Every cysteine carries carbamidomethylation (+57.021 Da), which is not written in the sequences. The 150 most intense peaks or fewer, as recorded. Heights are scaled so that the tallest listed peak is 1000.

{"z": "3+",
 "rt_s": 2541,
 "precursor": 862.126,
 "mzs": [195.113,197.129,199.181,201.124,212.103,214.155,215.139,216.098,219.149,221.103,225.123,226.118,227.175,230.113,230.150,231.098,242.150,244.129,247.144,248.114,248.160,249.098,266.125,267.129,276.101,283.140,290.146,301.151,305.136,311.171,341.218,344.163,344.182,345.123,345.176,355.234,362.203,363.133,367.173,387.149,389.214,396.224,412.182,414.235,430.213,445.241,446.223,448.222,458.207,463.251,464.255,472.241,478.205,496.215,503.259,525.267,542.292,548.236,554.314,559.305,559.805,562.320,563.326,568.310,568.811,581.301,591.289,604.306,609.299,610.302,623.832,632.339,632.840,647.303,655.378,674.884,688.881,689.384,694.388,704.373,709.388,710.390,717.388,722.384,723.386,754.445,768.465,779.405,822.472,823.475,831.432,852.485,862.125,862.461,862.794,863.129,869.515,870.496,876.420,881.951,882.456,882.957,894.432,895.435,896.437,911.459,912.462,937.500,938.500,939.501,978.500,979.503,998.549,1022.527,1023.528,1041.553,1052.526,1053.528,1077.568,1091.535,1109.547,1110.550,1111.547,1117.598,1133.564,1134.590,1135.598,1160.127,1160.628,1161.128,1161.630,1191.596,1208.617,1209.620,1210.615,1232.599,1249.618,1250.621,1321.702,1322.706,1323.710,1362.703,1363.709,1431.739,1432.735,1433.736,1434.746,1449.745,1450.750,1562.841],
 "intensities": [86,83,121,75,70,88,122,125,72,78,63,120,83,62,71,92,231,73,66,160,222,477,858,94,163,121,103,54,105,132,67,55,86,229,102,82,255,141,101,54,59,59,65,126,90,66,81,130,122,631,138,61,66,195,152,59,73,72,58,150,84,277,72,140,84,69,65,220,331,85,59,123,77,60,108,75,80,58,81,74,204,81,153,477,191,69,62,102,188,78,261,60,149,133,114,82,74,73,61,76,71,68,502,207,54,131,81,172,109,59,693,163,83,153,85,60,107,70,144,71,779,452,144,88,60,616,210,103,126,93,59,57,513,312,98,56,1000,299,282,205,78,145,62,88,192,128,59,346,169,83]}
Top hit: HQTELLGDKIQLVGDDLFVTNTK (confidence 0.99)
Mods: none | Bond coverage: 20 of 22 | Source protein: Enolase (eno, B6EKL8) | Residues: 304-326 | Taxon: Aliivibrio salmonicida | Observed mass: 2583.356 Da | Stretches of unproven order: H1-Q2, T22-K23
Peak annotations:
248.160  y2 +TK
362.203  y3 +N
463.251  y4 +T
562.320  y5 +V
709.388  y6 +F
822.472  y7 +L
937.500  y8 +D
1052.526  y9 +D
1109.547  y10 +G
1208.617  y11 +V
1321.702  y12 +L
1562.841  y14 +IQ
1160.127  y21++
266.125  b2 +HQ
367.173  b3 +T
496.215  b4 +E
609.299  b5 +L
722.384  b6 +L
779.405  b7 +G
894.432  b8 +D
1022.527  b9 +K
568.310  b10++ +I
632.339  b11++ +Q
688.881  b12++ +L
881.951  b16++
230.150  y2-H2O
345.176  y3-NH3
445.241  y4-H2O
446.223  y4-NH3
1091.535  y10-H2O
1191.596  y11-NH3
1431.739  y13-H2O
1432.735  y13-NH3
248.114  b2-H2O
249.098  b2-NH3
478.205  b4-H2O
591.289  b5-H2O
704.373  b6-H2O
876.420  b8-H2O
503.259  b9-NH3++
1117.598  b10-H2O
559.305  b10-H2O++
581.301  a5
694.388  a6
862.125  p+++
199.181  int. LL-CO
201.124  int. VT
212.103  int. QT-H2O
214.155  int. IQ-CO
216.098  int. TN
219.149  int. FV-CO
227.175  int. LL
230.113  int. QT
231.098  int. TE
242.150  int. IQ
244.129  int. DK
247.144  int. FV
301.151  int. GDK
341.218  int. QLV
344.182  int. TEL
355.234  int. IQL
387.149  int. VGDD
414.235  int. LGDK
472.241  int. QTEL
267.129  b2 iso1
464.255  y4 iso1
559.805  b10-H2O++ iso1
563.326  y5 iso1
568.811  b10++ iso1
610.302  b5 iso1
632.840  b11++ iso1
689.384  b12++ iso1
710.390  y6 iso1
723.386  b6 iso1
823.475  y7 iso1
862.461  p+++ iso1
862.794  p+++ iso2
863.129  p+++ iso3
882.456  b16++ iso1
882.957  b16++ iso2
895.435  b8 iso1
896.437  b8 iso2
938.500  y8 iso1
939.501  y8 iso2
1023.528  b9 iso1
1053.528  y9 iso1
1110.550  y10 iso1
1111.547  y10 iso2
1160.628  y21++ iso1
1161.128  y21++ iso2
1161.630  y21++ iso3
1209.620  y11 iso1
1210.615  y11 iso2
1322.706  y12 iso1
1323.710  y12 iso2
1433.736  y13-NH3 iso1
1434.746  y13-NH3 iso2

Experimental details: Sample: Aliivibrio salmonicida LFI1238. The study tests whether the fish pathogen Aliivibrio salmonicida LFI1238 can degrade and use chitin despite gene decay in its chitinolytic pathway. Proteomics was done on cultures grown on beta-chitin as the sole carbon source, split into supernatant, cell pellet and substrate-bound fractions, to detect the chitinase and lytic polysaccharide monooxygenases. Recorded for this sample: strain: LFI1238; medium: minimal medium with 1% beta-chitin as sole carbon source; time: mid-exponential phase. Peptides were produced with trypsin as the protease. MS/MS on Q Exactive, fragmentation by HCD.